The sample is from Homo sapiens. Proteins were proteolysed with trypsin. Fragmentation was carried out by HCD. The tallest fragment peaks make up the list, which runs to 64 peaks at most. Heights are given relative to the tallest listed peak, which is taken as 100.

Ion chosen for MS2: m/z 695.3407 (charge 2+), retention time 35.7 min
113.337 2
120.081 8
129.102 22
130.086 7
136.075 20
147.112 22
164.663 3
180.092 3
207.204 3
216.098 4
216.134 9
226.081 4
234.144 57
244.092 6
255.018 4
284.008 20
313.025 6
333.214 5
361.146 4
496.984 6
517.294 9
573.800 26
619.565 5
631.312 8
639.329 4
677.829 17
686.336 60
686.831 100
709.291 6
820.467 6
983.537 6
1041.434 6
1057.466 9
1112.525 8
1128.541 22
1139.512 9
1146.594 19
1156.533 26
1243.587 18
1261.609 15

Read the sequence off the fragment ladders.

Since the precursor at m/z 695.3407 has charge 2+, its neutral mass is 1388.667 Da.

y series read C-terminus first; origin at water plus a proton (19.018):
y1 147.112: +128.094 = K
y2 234.144: +87.032 = S
y3 333.214: +99.070 = V
y5 517.294: +184.080 = possibly P + S
y7 820.467: +303.173 = possibly F + R
y8 983.537: +163.070 = Y
y9 1146.594: +163.057 = Y
y10 1261.609: +115.015 = D
Between the last y ion and the whole peptide (MH+): 128.07 = Q

In the b series, reading runs from the N-terminus and begins at a proton (1.007):
b2 244.092: +243.085 = possibly D + Q, or E + N, or G + W
b ion 1057.466: +813.374 = an unassigned stretch
b ion 1156.533: +99.067 = V
Remaining mass between the last b ion and MH+ - H2O: 215.13 = possibly K + S

That gives QDYY<gap 303.173><gap 184.080>VSK; these steps do not settle the rest.

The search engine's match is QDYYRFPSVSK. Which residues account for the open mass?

RF accounts for the 303.173 gap (calc. 303.170).
PS accounts for the 184.080 gap (calc. 184.085).
The whole peptide comes to 1388.672 Da, against 1388.667 measured.

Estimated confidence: very strong
Identified fragments: y1 +K 147.112, y2 +S 234.144, y3 +V 333.214, y5 +PS 517.294, y7 +RF 820.467, y8 +Y 983.537, y9 +Y 1146.594, y9++ 573.800, y10 +D 1261.609, y10++ 631.312, b2 +QD 244.092, b8 1057.466, b9 +V 1156.533, b10 +S 1243.587, y1-H2O 129.102, y1-NH3 130.086, y2-H2O 216.134, b2-H2O 226.081, b5-NH3 709.291, b9-NH3 1139.512, a2 216.098, a9 1128.541, p-H2O++ 686.336, p-NH3++ 686.831, imm(F) 120.081, imm(Y) 136.075